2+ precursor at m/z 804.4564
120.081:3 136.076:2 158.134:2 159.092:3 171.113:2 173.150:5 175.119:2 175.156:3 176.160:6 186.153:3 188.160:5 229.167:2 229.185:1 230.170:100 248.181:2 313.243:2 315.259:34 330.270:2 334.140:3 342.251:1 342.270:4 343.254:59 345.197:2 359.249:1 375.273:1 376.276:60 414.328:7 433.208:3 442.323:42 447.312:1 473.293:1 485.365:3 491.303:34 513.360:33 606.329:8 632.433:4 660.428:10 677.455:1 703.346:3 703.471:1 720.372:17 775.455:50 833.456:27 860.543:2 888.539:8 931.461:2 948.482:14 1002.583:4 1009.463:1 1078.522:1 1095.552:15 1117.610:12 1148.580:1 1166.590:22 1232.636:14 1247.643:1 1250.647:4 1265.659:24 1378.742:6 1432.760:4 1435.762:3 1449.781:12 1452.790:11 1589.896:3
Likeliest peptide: [TMT6plex]-IVAFDINDDK[TMT6plex]
Match probability: 0.99
Modified residues: a TMT 6/10/11-plex tag on the N-terminus and a TMT 6/10/11-plex tag on K10
Mass error: +0.6 ppm
Backbone bonds with an ion: 9 of 9
Protein match: Alcohol dehydrogenase (adh, Q99W07)
Residues: 189-198
Order not shown by the fragments: none
Assignments:
120.081 3 immonium F
136.076 2 n/a
158.134 2 n/a
159.092 3 n/a
171.113 2 int. VA
173.150 5 n/a
175.119 2 n/a
175.156 3 n/a
176.160 6 n/a
186.153 3 n/a
188.160 5 n/a
229.167 2 n/a
229.185 1 n/a
230.170 100 whole tag
248.181 2 n/a
313.243 2 n/a
315.259 34 a1
330.270 2 n/a
334.140 3 int. AFD
342.251 1 n/a
342.270 4 n/a
343.254 59 b1
345.197 2 n/a
359.249 1 y1-NH3
375.273 1 n/a
376.276 60 y1
414.328 7 a2
433.208 3 int. VAFD
442.323 42 b2
447.312 1 n/a
473.293 1 y2-H2O
485.365 3 a3
491.303 34 y2
513.360 33 b3
606.329 8 y3
632.433 4 a4
660.428 10 b4
677.455 1 n/a
703.346 3 y4-NH3
703.471 1 n/a
720.372 17 y4
775.455 50 b5
833.456 27 y5
860.543 2 a6
888.539 8 b6
931.461 2 y6-NH3
948.482 14 y6
1002.583 4 b7
1009.463 1 n/a
1078.522 1 y7-NH3
1095.552 15 y7
1117.610 12 b8
1148.580 1 y8-H2O
1166.590 22 y8
1232.636 14 b9
1247.643 1 y9-H2O
1250.647 4 n/a
1265.659 24 y9
1378.742 6 n/a
1432.760 4 n/a
1435.762 3 n/a
1449.781 12 n/a
1452.790 11 n/a
1589.896 3 n/a

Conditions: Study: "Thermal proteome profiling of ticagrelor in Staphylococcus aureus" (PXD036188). The origin of the sample is Staphylococcus aureus. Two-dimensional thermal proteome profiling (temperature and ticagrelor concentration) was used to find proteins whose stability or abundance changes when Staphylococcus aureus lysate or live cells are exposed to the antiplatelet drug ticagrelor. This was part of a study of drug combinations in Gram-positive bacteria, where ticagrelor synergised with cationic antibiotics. Recorded for this sample: tmt mix: ticagrelor doses and temperatures (2D thermal proteome profiling). Digestion protease: trypsin. Instrument of acquisition: Q Exactive.